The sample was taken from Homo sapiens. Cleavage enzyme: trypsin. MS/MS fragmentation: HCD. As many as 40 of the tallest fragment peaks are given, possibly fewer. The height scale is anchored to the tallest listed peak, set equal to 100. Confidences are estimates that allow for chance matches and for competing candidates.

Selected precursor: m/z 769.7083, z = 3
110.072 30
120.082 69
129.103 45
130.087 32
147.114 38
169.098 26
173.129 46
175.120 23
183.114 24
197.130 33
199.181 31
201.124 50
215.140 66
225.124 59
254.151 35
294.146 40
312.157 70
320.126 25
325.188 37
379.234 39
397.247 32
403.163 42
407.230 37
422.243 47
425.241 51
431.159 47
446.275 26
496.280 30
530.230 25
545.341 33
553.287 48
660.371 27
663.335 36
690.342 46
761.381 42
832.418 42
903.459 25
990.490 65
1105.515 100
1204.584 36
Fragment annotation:
147.114 y1 +K
183.114 y3^2 +AF
422.243 y4 +G
553.287 y5 +M
690.342 y6 +H
761.381 y7 +A
832.418 y8 +A
903.459 y9 +A
990.490 y10 +S
1105.515 y11 +D
1204.584 y12 +V
129.103 y1-H2O
130.087 y1-NH3
225.124 b2-H2O
312.157 b3-H2O
425.241 b4-H2O
496.280 b5-H2O
215.140 a2
173.129 internal LS-CO
201.124 internal LS
320.126 internal N(deam)GF
110.072 imm(H)
120.082 imm(F)
Proposed sequence: ELSLAAAQN(deam)GFVDSAAAHMGAFK (prob. 85%); else ELSLAAAQ(deam)NGFVDSAAAHMGAFK (prob. 10%)
Too few site-determining ions to place the modification firmly.
Mass error: +1.3 ppm
Matched intensity: 66%
Bond coverage: 11 of 22
From protein: Zinc finger protein ZIC 2 (ZIC2, O95409)
Location: 39-61
Residues whose order the peaks leave open: E1-F11, A21-F22